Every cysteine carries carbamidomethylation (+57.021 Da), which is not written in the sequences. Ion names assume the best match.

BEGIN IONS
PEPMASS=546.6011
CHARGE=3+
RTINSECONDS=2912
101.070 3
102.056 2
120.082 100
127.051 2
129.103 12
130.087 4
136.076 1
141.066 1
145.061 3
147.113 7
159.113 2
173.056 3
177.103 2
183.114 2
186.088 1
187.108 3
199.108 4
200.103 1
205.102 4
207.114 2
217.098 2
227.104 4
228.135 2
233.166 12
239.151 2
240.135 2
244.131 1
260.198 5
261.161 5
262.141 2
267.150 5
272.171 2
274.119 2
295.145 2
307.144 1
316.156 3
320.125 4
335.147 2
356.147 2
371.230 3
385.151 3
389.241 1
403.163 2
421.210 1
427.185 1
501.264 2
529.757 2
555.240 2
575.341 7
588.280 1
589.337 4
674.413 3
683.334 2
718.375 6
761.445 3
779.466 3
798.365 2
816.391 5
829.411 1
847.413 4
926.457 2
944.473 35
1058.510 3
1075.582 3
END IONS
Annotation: 147.11 y1, 262.14 y2, 589.34 y5, 718.38 y6, 847.41 y7, 944.47 y8, 1058.51 y9, 529.76 y9^2+, 173.06 b2, 320.13 b3, 129.10 y1-18, 130.09 y1-17, 244.13 y2-18, 187.11 y3-17^2+, 501.26 y4-17, 829.41 y7-18, 926.46 y8-18, 145.06 a2, 199.11 PE-28 internal, 200.10 AQ internal, 227.10 PE internal, 228.14 LN internal, 233.17 FL-28 internal, 261.16 FL internal, 267.15 FF-28 internal, 295.15 FF internal, 356.15 PEE internal, 427.19 PEEA internal, 555.24 PEEAQ internal, 683.33 PEEAQK internal, 101.07 imm(Q), 102.06 imm(E), 120.08 imm(F)
Proposed sequence: DGFFLNPEEAQKDK (almost certain, 99%)
Modified residues: none
Mass error: +5.0 ppm
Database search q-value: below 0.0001
Order not shown by the fragments: D1-G2, F4-L5, A10-K12
Likely co-fragmented peptide: QGFSVSVELK [z=2] - 186.09 b2, 260.20 y2, 389.24 y3, 575.34 y5, 674.41 y6, 761.45 y7

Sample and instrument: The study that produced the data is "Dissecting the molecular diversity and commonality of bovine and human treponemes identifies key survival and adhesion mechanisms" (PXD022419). Sample conditions: material: cell pellet. The protease used was trypsin. Measured on Q Exactive.